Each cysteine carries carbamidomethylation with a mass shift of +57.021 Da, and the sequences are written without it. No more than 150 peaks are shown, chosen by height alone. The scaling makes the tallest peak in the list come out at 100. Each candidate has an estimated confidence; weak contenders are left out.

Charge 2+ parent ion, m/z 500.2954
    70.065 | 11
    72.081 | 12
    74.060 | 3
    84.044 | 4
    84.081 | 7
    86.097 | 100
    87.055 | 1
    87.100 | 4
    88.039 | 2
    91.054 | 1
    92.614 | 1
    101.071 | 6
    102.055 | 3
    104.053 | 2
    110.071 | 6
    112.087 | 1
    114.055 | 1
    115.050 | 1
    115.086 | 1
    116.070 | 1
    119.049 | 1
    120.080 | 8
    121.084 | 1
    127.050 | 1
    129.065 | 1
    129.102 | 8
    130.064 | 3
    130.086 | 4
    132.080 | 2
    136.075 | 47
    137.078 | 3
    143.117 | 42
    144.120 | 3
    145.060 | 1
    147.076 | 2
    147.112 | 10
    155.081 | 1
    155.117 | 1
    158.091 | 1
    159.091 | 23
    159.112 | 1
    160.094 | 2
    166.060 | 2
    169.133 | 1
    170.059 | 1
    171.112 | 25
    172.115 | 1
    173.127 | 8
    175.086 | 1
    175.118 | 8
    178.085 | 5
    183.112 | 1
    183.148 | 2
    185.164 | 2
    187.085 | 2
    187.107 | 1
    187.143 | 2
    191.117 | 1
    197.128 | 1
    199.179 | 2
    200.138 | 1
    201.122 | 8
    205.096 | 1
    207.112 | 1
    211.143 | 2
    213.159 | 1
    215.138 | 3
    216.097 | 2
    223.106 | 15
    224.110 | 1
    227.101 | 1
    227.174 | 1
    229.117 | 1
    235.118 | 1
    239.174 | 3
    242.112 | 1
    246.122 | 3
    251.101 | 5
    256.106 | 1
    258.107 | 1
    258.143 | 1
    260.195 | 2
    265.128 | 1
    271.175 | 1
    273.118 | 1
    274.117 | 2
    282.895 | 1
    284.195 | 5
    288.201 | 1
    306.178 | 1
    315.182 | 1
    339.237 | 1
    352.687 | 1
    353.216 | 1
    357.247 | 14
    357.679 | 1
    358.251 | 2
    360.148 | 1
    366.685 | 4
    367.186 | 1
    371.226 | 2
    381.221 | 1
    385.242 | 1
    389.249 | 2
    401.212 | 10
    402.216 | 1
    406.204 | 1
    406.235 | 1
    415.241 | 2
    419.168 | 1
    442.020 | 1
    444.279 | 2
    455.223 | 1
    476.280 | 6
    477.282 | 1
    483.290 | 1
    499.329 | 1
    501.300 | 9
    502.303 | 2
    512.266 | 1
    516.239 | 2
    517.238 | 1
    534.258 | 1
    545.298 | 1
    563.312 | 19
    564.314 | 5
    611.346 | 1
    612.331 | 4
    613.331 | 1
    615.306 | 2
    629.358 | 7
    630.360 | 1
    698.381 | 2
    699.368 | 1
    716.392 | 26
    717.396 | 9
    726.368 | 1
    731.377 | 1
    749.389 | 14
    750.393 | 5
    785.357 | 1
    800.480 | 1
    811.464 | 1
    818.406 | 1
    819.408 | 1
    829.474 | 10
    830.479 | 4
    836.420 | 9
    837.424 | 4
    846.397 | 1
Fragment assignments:
y1 +K: 147.11
y2 +L: 260.20
y3 +P: 357.25
y4 +S: 444.28
y6 +QG: 629.36
y6^2: 315.18
y7 +S: 716.39
y8 +L: 829.47
y8^2: 415.24
b2 +GL: 171.11
b3 +L: 284.20
b4 +S: 371.23
y1-18: 129.10
y1-17: 130.09
y3-18: 339.24
y5-18: 483.29
y6-18: 611.35
y6-17: 612.33
y6-18^2: 306.18
y7-18: 698.38
y7-17: 699.37
y8-18: 811.46
y8-18^2: 406.24
b4-18: 353.22
a2: 143.12
int GS-18: 127.05
int GS: 145.06
int LS-28: 173.13
int LS-18: 183.11
int PL-28: 183.15
int LL-28: 199.18
int LS: 201.12
int PL: 211.14
int SQ: 216.10
int LL: 227.17
int GSP: 242.11
int SQG: 273.12
int SQGS: 360.15
imm(P): 70.07
imm(Q-17): 84.04
imm(K-17): 84.08
imm(L/I): 86.10
imm(Q): 101.07
imm(L/I) 13C: 87.10
a2 13C: 144.12
b2 13C: 172.12
y3 13C: 358.25
y6-17 13C: 613.33
y6 13C: 630.36
y7 13C: 717.40
y8 13C: 830.48
Call: GLLSQGSPLK
Estimated confidence: 99%
Lower-ranked matches: none
Modifications: none
Chemical formula: C44H78N12O14
Precursor mass error: +0.2 ppm
Matched intensity: 53%
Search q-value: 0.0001
From protein: Glutamate--cysteine ligase (GCLC, A0A671YMG1)
Position in protein: 2-11
Organism: Sparus aurata
Likely also present: YSWSSTLR (2+), giving y1 175.12, b2 251.10, y2 288.20, y3 389.25, y4 476.28, y5 563.31, y6 749.39, y7 836.42

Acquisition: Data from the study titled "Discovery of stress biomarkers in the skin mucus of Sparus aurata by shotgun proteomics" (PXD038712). Sample: Sparus aurata. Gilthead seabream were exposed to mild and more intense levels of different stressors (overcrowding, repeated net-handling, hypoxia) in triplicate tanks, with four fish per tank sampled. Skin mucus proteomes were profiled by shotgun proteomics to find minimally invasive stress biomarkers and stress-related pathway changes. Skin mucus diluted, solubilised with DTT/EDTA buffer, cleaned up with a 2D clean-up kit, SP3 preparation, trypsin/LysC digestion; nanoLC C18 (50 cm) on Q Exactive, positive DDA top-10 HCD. Conditions of this sample: material: skin mucus; treatment: hypoxia. Digestion protease: trypsin. These spectra were measured on Q Exactive.